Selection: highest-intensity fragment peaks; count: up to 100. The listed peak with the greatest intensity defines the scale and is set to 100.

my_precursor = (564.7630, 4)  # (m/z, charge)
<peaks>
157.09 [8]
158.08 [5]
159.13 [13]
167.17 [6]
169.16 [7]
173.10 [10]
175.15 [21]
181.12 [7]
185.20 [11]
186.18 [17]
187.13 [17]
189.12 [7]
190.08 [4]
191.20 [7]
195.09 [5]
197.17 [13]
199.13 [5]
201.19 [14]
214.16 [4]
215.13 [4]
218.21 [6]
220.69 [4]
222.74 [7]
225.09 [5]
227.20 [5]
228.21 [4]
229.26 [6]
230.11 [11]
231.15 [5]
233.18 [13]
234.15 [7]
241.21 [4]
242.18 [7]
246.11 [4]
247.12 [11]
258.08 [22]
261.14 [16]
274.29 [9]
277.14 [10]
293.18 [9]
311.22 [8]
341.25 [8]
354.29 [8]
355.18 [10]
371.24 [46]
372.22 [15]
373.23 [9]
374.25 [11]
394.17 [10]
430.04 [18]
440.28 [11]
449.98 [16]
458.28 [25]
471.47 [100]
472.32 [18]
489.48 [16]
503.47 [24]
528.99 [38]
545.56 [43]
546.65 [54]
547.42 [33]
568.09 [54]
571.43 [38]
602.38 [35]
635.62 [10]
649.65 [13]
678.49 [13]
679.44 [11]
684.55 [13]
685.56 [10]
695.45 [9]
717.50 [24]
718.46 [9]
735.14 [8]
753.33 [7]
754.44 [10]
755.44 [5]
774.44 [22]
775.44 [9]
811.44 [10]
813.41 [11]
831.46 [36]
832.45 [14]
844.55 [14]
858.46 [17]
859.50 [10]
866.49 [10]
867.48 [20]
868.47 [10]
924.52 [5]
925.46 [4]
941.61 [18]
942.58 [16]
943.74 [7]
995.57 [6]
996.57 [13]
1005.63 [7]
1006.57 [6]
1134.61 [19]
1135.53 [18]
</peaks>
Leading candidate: GHK(+58.01)ISDYFEYQGGNGSSPVR [leaning]
Neutral mass: 2255.023 Da
Peaks accounted for:
568.09	b9^2
371.24	y3
571.43	b15^3
831.46	a7
602.38	y6
458.28	y4
175.15	y1
186.18	y3^2
372.22	y3 iso1
440.28	y4-18
813.41	y9-17
274.29	y2
354.29	y3-17
157.09	y1-18
191.20	b3^2
167.17	a2
195.09	b2

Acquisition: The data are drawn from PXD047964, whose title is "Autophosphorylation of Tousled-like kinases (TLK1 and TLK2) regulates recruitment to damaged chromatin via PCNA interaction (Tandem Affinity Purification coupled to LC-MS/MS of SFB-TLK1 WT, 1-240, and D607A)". Origin (species): Homo sapiens. Conditions of this sample: strain: HEK293T; material: cells; treatment: tandem affinity purification with SFB-TLK1 bait; extract: streptavidin and S-protein affinity purified complexes. The peptides result from digestion with trypsin. Instrument of acquisition: Orbitrap Fusion Lumos. Expect fragment mass errors of up to 0.5 m/z.